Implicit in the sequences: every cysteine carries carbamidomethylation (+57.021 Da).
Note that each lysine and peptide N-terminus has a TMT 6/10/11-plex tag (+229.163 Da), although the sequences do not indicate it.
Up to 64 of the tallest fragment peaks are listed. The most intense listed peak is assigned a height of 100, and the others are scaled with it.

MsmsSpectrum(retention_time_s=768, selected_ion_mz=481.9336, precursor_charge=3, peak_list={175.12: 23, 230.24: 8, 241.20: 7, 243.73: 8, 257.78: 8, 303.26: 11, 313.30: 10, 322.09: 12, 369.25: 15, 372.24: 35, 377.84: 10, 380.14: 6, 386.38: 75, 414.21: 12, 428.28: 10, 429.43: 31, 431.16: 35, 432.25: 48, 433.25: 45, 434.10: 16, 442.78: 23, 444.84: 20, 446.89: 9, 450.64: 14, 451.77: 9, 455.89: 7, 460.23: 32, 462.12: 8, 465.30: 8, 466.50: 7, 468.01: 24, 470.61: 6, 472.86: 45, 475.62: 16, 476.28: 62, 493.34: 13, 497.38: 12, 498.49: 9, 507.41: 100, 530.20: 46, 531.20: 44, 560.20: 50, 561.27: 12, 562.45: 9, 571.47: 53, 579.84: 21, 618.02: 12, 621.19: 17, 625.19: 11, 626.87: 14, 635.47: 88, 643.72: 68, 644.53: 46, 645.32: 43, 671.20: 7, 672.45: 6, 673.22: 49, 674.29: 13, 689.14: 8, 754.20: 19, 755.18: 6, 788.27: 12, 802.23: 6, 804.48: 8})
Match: RQQELEQQR, almost certain, 99%
PTMs: only the fixed ones | Elemental formula: C56[13C]4H103N20[15N]O20 | Mass error: -0.2 ppm | Explained intensity: 40% | Bond coverage: 8 of 8 | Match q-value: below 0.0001 | From protein: Histone deacetylase 5 (Hdac5, Q9Z2V6) | Position in protein: 128-136 | Protein's organism: Mus musculus | Observed mass: 1442.779 Da | Order taken from the database: none
Labelled peaks:
175.12 → y1+ +R
303.26 → y2+ +Q
431.16 → y3+ +Q
560.20 → y4+ +E
673.22 → y5+ +L
802.23 → y6+ +E
530.20 → y8++ +QQ
257.78 → b2++ +RQ
442.78 → b5++ +QEL
507.41 → b6++ +E
571.47 → b7++ +Q
635.47 → b8++ +Q
414.21 → y3-NH3+
386.38 → b4++ or b1+
561.27 → y4+ isotope
674.29 → y5+ isotope

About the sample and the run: The sample was sourced from Mus musculus. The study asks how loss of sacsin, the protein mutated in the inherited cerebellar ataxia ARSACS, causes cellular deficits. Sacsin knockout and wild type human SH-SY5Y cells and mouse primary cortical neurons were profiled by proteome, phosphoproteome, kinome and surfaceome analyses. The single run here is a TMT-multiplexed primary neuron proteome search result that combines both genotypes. Protease for the digest: trypsin. Fragmentation was done with CID. The fragment scans are low resolution (about ±0.5 m/z).